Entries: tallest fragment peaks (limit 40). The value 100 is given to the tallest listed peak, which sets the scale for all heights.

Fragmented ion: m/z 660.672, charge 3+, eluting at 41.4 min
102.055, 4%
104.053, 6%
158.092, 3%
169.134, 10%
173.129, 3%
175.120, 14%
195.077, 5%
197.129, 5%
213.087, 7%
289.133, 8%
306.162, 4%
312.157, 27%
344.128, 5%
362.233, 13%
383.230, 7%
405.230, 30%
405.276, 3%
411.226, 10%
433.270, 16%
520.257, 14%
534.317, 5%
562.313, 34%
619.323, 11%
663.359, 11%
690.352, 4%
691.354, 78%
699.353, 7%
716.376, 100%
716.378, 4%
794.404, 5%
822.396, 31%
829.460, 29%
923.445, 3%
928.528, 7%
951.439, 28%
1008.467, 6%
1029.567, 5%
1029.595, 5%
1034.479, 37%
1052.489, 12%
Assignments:
| m/z | ion |
|---|---|
| 716.38 | y6 |
| 691.35 | b4 |
| 1034.48 | b7-H2O |
| 562.31 | b3 |
| 822.40 | b5 |
| 405.23 | y3 |
| 829.46 | y7 |
| 951.44 | b6 |
| 312.16 | int PVD |
| 433.27 | b2 |
| 520.26 | y4 |
| 175.12 | y1 |
| 362.23 | b1 |
| 1052.49 | b7 |
| 663.36 | a4 |
| 619.32 | y5 |
| 169.13 | int PV-CO |
| 411.23 | int PVDV |
| 289.13 | y2-NH3 |
| 928.53 | y8 |
| 699.35 | y6-NH3 |
| 104.05 | Imm-M |
| 534.32 | a3 |
| 794.40 | a5 |
| 1029.57 | y9 |
| 197.13 | int PV |
| 306.16 | y2 |
| 102.06 | Imm-E |
| 923.45 | a6 |
| 405.28 | a2 |
| 158.09 | y1-NH3 |
Putative peptide: [iTRAQ8plex]-GAEEMETVIPVDVMR
Confidence: confident
Other possibilities: n/a
Mods: an iTRAQ 8-plex tag on the N-terminus; Theoretical neutral mass: 1979.0011 Da; Matched intensity: 93%; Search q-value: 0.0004; Protein's organism: Felis catus; Precursor neutral mass: 1978.994 Da

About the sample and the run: The sample is from Felis catus. The sample: time: 7 days post-infection. Cleavage enzyme: trypsin. Instrument for these spectra: TripleTOF 5600.